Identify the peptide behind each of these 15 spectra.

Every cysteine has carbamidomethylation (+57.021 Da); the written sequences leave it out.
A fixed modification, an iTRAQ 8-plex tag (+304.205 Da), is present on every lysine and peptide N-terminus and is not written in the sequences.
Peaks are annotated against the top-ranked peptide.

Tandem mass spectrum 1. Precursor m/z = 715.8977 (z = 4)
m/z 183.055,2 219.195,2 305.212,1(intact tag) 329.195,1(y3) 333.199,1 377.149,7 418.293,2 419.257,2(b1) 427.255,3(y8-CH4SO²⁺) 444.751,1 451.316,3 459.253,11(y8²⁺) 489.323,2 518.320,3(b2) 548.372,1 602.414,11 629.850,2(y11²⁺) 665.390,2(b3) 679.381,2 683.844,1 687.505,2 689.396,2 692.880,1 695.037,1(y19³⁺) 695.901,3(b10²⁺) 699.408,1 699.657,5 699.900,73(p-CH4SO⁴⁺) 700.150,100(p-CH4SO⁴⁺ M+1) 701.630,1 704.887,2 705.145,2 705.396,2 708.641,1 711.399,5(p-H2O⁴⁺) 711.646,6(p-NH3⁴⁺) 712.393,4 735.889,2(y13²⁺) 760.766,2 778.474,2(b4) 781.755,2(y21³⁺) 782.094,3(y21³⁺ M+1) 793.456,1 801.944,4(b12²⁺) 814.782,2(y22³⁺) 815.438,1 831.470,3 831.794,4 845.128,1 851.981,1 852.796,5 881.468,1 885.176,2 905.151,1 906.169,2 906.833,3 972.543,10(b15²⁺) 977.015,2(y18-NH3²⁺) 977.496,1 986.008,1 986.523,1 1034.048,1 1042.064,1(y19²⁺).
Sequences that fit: {"NVFIIGATNRPDIIDTALM[Oxidation]RPGR": "90%"}
Intensity explained: 73%
Backbone bonds with an ion: 8 of 22
Protein match: Cell division cycle protein 48 (hCdc48, B5Y3R0)

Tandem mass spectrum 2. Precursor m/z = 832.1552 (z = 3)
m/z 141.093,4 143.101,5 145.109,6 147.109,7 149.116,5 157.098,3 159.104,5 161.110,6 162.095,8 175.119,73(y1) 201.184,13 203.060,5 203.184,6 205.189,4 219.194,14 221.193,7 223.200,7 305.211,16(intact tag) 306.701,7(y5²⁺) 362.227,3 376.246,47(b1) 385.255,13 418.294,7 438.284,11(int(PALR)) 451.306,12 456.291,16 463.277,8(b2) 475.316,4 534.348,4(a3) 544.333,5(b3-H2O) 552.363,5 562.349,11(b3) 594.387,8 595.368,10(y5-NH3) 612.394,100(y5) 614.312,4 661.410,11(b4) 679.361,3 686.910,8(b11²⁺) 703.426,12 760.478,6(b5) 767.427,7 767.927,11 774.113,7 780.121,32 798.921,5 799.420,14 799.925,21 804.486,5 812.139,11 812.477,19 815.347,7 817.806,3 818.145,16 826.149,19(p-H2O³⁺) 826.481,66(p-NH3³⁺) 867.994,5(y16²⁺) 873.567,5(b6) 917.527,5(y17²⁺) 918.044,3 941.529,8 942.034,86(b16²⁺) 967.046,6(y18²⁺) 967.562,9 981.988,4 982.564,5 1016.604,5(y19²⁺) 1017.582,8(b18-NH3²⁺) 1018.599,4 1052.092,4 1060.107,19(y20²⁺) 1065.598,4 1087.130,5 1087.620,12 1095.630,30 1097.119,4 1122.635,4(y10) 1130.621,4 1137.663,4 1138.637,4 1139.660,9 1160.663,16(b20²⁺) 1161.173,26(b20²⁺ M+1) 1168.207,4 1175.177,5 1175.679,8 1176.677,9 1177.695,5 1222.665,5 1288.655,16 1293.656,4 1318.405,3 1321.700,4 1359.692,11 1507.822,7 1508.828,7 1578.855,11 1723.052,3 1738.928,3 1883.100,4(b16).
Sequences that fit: {"ASVVVIGATNRPNAIDPALRR": "90%"}
Intensity explained: 51%
Backbone bonds with an ion: 9 of 20
Protein match: Cell division cycle protein 48 (hCdc48, B5Y3R0)

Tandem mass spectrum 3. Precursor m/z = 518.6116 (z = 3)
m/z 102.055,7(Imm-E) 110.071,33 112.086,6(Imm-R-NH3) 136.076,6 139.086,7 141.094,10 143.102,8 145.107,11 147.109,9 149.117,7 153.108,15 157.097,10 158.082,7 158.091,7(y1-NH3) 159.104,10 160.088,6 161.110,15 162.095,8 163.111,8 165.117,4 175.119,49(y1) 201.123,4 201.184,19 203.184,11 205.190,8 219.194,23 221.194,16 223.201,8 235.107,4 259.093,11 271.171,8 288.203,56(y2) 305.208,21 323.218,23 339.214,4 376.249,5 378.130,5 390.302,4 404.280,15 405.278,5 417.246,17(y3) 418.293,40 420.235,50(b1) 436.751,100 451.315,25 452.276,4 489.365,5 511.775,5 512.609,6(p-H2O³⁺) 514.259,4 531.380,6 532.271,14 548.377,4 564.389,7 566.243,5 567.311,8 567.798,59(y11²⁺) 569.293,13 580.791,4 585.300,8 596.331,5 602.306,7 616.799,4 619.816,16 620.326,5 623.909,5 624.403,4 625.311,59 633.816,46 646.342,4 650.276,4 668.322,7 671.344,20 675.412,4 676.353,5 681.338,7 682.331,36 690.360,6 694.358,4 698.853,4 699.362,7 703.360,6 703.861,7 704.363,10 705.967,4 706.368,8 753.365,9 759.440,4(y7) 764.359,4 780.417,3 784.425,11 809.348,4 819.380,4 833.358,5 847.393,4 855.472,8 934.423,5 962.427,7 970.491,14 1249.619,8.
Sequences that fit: {"DGNGFISAAELR": "95%"}
Intensity explained: 21%
Backbone bonds with an ion: 5 of 11
Protein match: Calmodulin (PTTT1_LOCUS49146, A0A8J9SFW9)

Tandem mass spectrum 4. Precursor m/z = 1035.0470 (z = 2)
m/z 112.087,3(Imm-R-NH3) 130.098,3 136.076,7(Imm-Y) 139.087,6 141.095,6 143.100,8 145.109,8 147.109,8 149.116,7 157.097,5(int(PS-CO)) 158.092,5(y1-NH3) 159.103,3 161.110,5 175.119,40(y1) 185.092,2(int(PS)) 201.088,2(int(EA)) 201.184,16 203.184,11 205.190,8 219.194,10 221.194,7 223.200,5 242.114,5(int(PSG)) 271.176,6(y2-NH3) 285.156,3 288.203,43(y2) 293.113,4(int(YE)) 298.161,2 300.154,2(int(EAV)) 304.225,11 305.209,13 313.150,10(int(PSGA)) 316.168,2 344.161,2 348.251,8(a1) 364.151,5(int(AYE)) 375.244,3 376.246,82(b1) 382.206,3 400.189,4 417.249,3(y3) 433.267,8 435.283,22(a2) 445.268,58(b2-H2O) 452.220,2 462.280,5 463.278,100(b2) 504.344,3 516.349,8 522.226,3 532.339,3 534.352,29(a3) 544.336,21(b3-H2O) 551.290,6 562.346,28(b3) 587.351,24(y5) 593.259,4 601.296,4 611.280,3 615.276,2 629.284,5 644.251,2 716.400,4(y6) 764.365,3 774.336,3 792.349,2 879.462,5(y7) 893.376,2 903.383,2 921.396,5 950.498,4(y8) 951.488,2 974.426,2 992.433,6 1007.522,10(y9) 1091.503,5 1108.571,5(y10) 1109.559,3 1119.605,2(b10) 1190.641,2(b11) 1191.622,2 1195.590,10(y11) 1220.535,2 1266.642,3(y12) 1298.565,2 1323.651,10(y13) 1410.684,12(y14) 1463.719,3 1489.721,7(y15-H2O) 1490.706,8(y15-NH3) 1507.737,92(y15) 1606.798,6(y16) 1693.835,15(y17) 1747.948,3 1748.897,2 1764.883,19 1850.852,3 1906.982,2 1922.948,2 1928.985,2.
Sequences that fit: {"ASVPSGASTGAYEAVELR": "99%"}
Intensity explained: 71%
Backbone bonds with an ion: 16 of 17
Protein match: phosphopyruvate hydratase (Q5WQL9)

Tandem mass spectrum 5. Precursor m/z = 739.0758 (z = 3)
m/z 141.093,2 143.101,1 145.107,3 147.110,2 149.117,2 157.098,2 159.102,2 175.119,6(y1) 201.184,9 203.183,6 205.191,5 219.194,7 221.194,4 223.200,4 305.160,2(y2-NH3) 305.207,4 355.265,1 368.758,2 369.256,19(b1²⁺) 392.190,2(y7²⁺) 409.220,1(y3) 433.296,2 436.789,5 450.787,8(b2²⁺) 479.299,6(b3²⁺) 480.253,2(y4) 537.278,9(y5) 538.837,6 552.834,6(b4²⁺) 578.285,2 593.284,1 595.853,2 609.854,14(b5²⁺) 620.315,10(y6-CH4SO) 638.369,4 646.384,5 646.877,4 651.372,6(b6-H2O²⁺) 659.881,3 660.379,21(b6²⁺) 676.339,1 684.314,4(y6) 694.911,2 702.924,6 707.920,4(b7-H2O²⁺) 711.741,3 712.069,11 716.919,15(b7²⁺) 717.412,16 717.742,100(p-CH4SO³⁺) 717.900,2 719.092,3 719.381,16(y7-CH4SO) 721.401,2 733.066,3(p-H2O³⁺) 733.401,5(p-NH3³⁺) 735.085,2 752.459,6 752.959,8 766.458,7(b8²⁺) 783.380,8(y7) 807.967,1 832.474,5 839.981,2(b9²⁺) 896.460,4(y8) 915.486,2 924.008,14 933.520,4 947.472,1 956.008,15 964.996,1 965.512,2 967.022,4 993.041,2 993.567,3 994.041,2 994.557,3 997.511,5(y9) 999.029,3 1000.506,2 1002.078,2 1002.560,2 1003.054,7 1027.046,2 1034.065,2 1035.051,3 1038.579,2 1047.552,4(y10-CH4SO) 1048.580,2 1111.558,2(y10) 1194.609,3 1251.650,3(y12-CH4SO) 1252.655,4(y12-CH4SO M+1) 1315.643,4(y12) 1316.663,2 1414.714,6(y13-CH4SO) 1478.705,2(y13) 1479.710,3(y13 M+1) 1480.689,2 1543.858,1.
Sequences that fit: {"KYGFNTIVM[Oxidation]GASFR": "99%"}
Intensity explained: 56%
Backbone bonds with an ion: 12 of 13
Protein match: Transaldolase (PTTT1_LOCUS7228, A0A8J9X1Q8)

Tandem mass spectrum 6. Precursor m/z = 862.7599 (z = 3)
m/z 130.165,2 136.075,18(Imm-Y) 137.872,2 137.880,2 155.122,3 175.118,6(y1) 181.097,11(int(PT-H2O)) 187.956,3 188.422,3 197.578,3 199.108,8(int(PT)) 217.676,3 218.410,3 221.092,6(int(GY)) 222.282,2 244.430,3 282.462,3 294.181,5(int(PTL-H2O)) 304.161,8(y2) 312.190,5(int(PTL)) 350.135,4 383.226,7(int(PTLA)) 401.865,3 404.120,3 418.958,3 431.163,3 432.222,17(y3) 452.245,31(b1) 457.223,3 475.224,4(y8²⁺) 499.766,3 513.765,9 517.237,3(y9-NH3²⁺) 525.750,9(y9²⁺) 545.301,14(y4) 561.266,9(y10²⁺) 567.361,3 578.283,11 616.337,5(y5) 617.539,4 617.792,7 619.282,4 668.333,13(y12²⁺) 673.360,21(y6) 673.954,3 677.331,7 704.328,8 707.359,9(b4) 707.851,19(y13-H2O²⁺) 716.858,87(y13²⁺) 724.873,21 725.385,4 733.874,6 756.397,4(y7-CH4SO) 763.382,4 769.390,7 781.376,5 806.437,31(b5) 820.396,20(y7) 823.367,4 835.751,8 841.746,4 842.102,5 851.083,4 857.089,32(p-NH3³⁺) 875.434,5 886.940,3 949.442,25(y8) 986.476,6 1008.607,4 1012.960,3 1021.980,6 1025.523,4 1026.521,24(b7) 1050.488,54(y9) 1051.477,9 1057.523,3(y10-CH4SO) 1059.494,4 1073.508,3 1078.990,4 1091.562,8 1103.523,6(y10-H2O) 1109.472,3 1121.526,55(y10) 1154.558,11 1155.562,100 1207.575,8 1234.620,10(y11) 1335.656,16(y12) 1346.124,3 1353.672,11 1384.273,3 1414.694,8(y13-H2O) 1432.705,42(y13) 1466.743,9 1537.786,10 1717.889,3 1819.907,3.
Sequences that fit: {"M[Oxidation]PSAVGYQPTLATEM[Oxidation]GALQER": "99%"}
Intensity explained: 62%
Backbone bonds with an ion: 17 of 20
Protein match: ATP synthase subunit beta, chloroplastic (atpB, A0T0D2)

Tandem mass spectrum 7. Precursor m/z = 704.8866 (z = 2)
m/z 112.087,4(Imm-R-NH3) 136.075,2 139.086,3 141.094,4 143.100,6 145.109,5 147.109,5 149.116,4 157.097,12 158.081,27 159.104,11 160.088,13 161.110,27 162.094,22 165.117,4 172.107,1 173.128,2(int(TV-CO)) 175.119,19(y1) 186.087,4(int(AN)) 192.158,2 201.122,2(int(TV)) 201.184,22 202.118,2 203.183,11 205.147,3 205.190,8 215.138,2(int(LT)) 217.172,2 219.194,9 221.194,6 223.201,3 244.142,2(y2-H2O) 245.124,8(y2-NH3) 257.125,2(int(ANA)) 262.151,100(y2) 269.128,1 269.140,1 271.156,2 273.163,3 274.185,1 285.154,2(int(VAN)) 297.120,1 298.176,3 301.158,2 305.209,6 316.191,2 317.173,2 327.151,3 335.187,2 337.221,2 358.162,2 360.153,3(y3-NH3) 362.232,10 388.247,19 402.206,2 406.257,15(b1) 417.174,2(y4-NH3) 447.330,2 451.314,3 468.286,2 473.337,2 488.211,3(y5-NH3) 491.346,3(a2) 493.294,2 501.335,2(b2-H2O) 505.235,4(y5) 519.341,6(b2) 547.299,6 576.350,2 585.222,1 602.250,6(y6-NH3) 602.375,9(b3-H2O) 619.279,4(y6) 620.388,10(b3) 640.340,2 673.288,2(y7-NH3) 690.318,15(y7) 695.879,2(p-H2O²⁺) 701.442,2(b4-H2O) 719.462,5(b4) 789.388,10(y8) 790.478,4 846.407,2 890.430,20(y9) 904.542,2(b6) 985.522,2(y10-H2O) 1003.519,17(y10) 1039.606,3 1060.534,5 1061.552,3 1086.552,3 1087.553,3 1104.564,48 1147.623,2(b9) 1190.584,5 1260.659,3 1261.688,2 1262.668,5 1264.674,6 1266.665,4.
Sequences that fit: {"TLTVANAGDSR": "99%"}
Intensity explained: 43%
Backbone bonds with an ion: 8 of 10
Protein match: protein-serine/threonine phosphatase (PHATR_13365, B5Y3F6)

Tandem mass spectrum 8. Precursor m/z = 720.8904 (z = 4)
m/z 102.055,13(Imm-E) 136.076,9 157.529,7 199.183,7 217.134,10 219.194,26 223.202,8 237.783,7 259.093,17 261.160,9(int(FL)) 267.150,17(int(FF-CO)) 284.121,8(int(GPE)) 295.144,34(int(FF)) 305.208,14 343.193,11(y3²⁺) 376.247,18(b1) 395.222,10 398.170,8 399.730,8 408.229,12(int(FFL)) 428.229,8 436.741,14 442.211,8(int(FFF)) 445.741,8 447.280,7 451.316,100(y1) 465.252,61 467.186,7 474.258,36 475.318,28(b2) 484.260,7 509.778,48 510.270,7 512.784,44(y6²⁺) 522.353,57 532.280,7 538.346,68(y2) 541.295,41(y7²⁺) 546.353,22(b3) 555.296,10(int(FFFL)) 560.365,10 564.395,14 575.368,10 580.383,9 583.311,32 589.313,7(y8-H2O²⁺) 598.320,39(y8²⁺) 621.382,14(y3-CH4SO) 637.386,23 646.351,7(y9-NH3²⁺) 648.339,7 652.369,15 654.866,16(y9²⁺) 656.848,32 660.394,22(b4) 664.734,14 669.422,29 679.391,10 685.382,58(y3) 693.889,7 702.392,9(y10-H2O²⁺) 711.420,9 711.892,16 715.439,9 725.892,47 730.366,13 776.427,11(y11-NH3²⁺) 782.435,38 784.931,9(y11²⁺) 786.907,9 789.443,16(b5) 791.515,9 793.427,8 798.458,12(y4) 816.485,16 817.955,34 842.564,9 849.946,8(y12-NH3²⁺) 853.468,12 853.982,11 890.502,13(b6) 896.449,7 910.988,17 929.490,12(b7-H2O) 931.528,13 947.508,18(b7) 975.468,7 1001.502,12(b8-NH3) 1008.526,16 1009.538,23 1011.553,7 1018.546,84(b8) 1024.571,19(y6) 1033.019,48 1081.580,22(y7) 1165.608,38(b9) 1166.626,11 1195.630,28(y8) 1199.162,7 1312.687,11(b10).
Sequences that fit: {"AVANETGAFFFLINGPEIM[Oxidation]SK": "99%"}
Intensity explained: 48%
Backbone bonds with an ion: 18 of 20
Protein match: Cell division cycle protein 48 (hCdc48, B5Y3R0)

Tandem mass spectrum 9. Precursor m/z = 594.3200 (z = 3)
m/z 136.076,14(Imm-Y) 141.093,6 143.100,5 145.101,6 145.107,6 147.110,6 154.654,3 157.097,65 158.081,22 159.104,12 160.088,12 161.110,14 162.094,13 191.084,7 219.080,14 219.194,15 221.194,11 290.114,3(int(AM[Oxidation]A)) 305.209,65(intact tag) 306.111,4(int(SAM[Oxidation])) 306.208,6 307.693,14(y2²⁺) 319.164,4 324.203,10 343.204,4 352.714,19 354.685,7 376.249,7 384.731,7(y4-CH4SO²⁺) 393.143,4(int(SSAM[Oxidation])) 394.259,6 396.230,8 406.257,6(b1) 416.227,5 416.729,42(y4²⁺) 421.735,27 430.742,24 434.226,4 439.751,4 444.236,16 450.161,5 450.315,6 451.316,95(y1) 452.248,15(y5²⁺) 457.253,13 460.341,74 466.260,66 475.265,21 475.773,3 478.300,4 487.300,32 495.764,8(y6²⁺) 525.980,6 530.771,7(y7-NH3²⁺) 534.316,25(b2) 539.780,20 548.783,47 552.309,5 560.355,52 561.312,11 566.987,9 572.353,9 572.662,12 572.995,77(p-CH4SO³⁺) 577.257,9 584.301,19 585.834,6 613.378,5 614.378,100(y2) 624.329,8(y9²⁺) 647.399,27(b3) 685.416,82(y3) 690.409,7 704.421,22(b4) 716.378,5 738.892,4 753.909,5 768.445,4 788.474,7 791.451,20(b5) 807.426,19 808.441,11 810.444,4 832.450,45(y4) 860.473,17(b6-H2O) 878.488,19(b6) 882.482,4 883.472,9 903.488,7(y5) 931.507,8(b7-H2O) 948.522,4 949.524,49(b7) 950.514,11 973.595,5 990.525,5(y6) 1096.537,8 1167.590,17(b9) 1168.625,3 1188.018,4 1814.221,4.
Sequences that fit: {"TQIGSSAM[Oxidation]AYK": "90%"}
Intensity explained: 47%
Backbone bonds with an ion: 10 of 10
Protein match: Adenylosuccinate lyase (PTTT1_LOCUS28640, A0A8J9S8I6)

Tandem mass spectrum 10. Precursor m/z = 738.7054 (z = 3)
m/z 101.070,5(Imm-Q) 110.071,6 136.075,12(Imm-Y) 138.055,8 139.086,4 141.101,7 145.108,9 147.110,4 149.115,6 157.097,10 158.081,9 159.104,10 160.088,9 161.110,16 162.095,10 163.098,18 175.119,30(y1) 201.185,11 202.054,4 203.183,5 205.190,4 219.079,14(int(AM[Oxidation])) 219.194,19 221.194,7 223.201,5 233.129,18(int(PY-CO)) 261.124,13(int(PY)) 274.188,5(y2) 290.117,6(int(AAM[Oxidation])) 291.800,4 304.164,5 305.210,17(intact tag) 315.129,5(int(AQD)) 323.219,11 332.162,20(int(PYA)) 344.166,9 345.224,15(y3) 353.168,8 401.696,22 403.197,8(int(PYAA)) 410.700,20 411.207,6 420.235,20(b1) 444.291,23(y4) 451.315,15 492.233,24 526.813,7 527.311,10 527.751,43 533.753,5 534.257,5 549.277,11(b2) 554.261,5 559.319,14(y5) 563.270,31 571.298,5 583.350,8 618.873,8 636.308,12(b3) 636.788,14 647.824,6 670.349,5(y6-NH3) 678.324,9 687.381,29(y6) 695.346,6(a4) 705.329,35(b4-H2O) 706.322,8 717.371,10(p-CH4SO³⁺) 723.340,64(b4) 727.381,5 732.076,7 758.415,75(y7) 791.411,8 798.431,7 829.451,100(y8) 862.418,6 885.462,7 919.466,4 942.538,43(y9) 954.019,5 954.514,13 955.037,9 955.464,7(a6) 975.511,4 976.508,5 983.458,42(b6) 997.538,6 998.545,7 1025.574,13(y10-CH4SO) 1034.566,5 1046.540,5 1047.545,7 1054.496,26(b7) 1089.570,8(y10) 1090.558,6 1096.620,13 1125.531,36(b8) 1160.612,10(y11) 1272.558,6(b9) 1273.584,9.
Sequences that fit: {"DESSPYAAM[Oxidation]LAAQDVAVR": "99%"}
Intensity explained: 56%
Backbone bonds with an ion: 16 of 17
Protein match: 40S ribosomal protein S14 (PHATRDRAFT_50886, B7FXK9)

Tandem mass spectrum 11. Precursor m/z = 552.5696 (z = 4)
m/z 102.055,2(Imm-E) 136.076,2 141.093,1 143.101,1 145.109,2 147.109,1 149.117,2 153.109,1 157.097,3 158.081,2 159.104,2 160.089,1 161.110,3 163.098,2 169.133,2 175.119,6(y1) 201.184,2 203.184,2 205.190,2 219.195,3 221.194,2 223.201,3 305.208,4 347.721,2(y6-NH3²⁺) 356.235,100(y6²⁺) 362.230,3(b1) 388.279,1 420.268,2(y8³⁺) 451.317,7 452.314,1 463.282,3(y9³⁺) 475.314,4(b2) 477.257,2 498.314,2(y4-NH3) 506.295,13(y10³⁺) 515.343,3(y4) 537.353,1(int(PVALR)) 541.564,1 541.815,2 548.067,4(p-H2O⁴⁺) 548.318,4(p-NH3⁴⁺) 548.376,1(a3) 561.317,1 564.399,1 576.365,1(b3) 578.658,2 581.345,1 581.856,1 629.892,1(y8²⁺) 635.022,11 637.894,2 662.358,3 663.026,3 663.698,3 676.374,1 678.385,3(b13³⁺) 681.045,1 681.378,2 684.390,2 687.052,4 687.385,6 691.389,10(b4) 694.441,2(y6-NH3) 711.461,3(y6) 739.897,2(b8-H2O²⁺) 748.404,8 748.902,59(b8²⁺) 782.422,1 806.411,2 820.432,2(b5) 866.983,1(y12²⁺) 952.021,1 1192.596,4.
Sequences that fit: {"GLTDEEKDPVALRR": "99%"}
Intensity explained: 66%
Backbone bonds with an ion: 9 of 13
Protein match: Urea transporter (PHATRDRAFT_20424, B7FZW5)

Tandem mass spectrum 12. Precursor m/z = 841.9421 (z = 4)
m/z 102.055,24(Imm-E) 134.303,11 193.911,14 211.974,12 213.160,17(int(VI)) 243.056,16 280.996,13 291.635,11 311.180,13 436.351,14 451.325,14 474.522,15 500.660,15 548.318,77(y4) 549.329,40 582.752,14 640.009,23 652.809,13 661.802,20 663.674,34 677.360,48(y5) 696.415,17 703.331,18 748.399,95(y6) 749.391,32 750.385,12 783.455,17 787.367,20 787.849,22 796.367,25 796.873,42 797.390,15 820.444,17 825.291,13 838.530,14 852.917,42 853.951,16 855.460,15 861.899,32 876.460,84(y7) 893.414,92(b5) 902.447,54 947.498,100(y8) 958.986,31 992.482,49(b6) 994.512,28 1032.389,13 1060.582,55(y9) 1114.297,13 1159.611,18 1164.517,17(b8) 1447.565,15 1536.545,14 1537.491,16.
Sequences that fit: {"SQDEEVGDGTTSVIVLAAEVLAQAEPYLR": "90%"}
Intensity explained: 43%
Backbone bonds with an ion: 9 of 28
Protein match: T-complex protein 1 subunit gamma (PHATRDRAFT_21789, B7G4D0)

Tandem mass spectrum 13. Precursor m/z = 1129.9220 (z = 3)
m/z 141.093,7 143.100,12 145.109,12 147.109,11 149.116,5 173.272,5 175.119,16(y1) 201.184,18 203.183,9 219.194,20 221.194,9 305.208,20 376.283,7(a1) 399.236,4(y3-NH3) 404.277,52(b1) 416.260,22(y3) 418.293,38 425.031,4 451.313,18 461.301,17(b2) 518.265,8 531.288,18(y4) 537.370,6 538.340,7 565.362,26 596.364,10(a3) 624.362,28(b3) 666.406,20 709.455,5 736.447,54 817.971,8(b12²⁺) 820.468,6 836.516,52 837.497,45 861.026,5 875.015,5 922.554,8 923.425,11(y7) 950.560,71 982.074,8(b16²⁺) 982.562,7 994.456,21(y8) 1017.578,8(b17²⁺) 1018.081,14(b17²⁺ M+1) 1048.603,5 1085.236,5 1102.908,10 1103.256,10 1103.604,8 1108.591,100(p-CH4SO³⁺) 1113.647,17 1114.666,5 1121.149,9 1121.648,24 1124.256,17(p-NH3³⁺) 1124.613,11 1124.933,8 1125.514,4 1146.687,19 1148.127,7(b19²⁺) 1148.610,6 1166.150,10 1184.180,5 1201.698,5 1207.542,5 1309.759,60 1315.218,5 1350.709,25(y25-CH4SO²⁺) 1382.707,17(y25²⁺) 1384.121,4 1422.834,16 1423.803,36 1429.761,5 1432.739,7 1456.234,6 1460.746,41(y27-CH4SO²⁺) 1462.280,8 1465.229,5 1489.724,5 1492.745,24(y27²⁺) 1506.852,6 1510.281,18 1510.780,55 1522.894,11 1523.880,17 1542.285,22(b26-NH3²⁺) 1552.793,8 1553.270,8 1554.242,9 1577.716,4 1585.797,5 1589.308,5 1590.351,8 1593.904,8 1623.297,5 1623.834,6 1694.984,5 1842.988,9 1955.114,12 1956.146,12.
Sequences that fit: {"VGYPVLVRPSYVLSGAAM[Oxidation]NVAYNDDQLR": "90%"}
Intensity explained: 32%
Backbone bonds with an ion: 12 of 27
Protein match: Carbamoyl phosphate synthase arginine-specific large chain (PHATRDRAFT_24195, B7GEG8)

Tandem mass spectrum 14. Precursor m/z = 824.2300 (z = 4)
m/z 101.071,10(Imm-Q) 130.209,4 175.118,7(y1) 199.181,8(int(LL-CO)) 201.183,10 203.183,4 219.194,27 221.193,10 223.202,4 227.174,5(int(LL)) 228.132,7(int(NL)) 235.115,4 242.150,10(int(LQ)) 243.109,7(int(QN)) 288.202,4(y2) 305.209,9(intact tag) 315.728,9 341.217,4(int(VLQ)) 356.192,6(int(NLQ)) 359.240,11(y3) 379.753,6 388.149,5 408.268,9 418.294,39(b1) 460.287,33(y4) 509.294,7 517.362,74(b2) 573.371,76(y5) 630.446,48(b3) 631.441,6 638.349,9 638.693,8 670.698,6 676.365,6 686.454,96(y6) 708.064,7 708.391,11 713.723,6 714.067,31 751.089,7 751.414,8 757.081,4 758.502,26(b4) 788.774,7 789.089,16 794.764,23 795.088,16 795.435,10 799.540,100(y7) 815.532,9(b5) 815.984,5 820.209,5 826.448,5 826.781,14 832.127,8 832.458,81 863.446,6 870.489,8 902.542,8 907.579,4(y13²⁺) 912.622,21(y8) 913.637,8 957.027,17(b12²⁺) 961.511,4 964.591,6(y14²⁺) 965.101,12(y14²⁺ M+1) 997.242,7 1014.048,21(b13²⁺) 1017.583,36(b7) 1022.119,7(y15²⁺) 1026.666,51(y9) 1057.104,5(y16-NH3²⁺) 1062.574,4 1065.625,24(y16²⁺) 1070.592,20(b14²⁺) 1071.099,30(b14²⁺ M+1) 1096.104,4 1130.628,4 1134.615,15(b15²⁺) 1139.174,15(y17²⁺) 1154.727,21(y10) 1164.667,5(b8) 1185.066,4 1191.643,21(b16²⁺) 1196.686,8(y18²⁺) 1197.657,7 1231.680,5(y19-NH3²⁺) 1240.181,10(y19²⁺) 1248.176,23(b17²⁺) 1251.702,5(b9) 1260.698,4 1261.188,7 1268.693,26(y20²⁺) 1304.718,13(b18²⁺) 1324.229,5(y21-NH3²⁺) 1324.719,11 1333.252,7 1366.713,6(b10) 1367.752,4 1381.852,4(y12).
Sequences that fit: {"IVLQGSDFSDNKNLQNLLILTAIR": "99%"}
Intensity explained: 67%
Backbone bonds with an ion: 23 of 23
Protein match: Clathrin heavy chain (CHC, B7G4Y3)

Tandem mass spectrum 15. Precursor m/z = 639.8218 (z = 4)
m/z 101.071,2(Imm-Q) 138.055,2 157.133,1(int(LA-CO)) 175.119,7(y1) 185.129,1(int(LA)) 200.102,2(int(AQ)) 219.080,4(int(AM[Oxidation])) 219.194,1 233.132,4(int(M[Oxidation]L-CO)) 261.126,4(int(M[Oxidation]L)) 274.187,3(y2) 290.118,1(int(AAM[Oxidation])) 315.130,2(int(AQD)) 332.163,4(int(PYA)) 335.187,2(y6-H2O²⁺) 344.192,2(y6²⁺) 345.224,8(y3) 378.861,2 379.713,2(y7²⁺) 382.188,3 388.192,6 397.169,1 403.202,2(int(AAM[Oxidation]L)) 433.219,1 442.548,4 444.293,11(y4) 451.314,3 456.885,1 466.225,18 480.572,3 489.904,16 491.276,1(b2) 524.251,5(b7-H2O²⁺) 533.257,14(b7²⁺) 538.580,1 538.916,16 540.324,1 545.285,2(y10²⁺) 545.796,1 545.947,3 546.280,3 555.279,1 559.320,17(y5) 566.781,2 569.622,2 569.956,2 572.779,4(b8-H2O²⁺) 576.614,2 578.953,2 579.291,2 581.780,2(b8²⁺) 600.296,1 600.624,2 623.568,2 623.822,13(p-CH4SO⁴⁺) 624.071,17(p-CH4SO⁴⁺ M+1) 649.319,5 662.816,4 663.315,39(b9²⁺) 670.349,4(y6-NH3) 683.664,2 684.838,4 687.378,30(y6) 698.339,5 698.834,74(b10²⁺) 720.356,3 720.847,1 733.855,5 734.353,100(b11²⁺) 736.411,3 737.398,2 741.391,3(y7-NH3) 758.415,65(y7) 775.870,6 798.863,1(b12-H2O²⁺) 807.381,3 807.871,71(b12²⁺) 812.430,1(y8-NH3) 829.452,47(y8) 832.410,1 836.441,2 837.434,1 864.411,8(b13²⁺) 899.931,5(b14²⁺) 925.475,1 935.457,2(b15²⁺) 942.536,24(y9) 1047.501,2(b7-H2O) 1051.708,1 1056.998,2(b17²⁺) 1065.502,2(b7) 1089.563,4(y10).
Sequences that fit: {"ADRDESSPYAAM[Oxidation]LAAQDVAVR": "99%"}
Intensity explained: 80%
Backbone bonds with an ion: 15 of 20
Protein match: 40S ribosomal protein S14 (PHATRDRAFT_50886, B7FXK9)

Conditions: The sample comes from Phaeodactylum tricornutum. Proteolysis: trypsin. Instrument = LTQ Orbitrap Velos.